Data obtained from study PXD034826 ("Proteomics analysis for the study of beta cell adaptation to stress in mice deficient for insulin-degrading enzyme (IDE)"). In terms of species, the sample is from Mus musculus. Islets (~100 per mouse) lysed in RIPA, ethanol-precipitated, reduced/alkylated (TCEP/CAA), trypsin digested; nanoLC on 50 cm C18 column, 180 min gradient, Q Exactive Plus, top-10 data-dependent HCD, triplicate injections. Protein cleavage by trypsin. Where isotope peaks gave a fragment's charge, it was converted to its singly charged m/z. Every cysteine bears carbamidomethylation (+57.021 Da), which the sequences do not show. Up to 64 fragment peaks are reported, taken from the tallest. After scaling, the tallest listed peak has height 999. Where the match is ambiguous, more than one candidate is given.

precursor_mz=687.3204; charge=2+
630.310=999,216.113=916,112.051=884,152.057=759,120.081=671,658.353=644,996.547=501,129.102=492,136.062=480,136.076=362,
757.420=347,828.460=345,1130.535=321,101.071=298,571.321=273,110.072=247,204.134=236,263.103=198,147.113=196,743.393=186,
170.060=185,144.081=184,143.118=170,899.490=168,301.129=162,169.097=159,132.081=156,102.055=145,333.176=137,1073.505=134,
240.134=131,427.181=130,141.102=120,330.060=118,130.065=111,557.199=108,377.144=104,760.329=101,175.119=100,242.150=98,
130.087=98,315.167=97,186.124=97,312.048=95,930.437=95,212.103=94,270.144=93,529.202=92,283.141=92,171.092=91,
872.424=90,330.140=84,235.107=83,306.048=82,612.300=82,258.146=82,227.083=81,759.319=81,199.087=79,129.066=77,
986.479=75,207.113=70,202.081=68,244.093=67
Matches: not identified
Measured neutral mass: 1372.626 Da